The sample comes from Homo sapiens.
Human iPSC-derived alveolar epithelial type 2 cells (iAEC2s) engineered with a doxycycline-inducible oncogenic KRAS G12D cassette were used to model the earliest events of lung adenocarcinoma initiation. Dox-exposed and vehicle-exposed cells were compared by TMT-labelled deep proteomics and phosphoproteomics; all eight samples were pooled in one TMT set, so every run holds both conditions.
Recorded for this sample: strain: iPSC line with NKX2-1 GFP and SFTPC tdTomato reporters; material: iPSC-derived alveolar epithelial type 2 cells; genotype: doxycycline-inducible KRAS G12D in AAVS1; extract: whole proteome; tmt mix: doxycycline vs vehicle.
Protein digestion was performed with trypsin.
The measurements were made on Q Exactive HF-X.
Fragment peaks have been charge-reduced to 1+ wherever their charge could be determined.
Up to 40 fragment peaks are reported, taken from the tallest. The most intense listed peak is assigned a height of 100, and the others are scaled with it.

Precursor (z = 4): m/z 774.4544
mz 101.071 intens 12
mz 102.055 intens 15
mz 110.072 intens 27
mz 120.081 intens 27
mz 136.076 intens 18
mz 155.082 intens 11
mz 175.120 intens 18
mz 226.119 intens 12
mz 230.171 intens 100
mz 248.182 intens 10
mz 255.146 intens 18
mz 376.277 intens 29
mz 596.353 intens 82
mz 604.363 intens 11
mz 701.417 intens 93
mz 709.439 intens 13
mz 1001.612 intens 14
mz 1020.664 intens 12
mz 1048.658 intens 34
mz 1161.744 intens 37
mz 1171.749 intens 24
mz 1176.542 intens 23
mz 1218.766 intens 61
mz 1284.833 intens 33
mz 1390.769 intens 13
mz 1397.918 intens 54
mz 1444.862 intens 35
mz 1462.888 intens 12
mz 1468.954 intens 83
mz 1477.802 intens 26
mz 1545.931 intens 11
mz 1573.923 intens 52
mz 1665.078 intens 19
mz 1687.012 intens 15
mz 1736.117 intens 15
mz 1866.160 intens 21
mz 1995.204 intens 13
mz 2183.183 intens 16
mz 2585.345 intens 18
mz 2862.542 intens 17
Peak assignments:
ion	m/z
E immonium	102.055
tag ion	230.171
y1	376.277
y3	604.363
y4	701.417
b6	1171.749
b7	1284.833
b8	1397.918
b9	1468.954
b11	1665.078
b12	1736.117
Candidate: (+42.01)-ATLK(+229.16)EK(+229.16)LIAPVAEEEATVPNNK(+229.16) (prob. 90%)
Mods: acetylation on the N-terminus, a TMT 6/10/11-plex tag on K4, a TMT 6/10/11-plex tag on K6 and a TMT 6/10/11-plex tag on K22
Monoisotopic mass: 3093.7894 Da
Error: -0.3 ppm
Backbone bonds with an ion: 9 of 21
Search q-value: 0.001
Source protein: L-lactate dehydrogenase B chain (LDHB, P07195)
Position in protein: 2-23